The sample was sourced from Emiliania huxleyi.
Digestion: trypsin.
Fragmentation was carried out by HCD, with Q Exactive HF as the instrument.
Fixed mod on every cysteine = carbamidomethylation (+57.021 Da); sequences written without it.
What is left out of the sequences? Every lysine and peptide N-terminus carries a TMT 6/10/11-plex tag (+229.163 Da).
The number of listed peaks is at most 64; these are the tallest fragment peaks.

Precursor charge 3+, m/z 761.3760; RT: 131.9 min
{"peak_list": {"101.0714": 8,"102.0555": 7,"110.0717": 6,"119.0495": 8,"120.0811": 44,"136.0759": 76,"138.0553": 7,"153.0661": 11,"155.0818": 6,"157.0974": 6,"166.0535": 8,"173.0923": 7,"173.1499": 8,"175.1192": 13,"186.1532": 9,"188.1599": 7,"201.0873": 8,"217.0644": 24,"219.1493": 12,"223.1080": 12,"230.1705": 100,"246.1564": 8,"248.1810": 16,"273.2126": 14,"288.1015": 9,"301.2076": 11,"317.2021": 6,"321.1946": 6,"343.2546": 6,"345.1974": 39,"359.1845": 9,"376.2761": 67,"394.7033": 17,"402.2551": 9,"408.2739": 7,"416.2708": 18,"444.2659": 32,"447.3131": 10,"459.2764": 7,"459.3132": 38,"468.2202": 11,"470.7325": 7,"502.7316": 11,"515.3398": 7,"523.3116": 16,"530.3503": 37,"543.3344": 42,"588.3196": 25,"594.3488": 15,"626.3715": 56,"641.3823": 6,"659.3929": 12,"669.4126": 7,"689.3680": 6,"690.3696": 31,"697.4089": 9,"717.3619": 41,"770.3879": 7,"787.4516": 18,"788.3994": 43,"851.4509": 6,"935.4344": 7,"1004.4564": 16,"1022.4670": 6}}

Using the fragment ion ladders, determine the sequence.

Precursor at m/z 761.3760 and 3+, hence neutral mass 2281.106 Da.

In the y series, reading runs from the C-terminus and begins at water plus a proton (19.018):
y1 376.2761: +357.2583 = K(+229.16)
y2 523.3116: +147.0355 = M(+15.99)
y3 594.3488: +71.0372 = A
y ion 851.4509: +257.1021 = a mass that would fit A + W, or C(+57.02) + P, or E + Q
From the last y ion up to MH+: 1430.66 = residues not identified by this step

From the N-terminus, the b series, with one proton (1.007) as its origin:
b1 301.2076: +300.2003 = A with the terminal +229.16
b2 402.2551: +101.0475 = T
b3 459.2764: +57.0213 = G
b4 588.3196: +129.0432 = E
b5 717.3619: +129.0423 = E
b6 788.3994: +71.0375 = A
b7 935.4344: +147.0350 = M(+15.99)
b8 1022.4670: +87.0326 = S

b 1022.4670 plus y 851.4509 differs from the neutral mass plus two protons by 409.20 = residues not identified by this step

What the steps support is ATGEEAM[+15.9949]S[409.20 Da][257.1021 Da]AM[+15.9949]K; they leave the rest open.

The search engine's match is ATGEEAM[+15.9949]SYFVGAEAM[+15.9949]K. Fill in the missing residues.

409.20 = YFV (calculated 409.200)
257.1021 = GAE (calculated 257.101)
Calculated mass 2281.101 Da; observed 2281.106 Da.

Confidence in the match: 99%
Peak identities: immonium E at 102.06, immonium F at 120.08, immonium Y at 136.08, whole tag at 230.17, a1 at 273.21, b1 at 301.21, y1 at 376.28, b2 at 402.26, b3 at 459.28, y2-64 at 459.31, y2 at 523.31, y3-64 at 530.35, b4 at 588.32, y3 at 594.35, y4-64 at 659.39, a5 at 689.37, b5 at 717.36, b6-18 at 770.39, y6-64 at 787.45, b6 at 788.40, y6 at 851.45, b7 at 935.43, b8-18 at 1004.46, b8 at 1022.47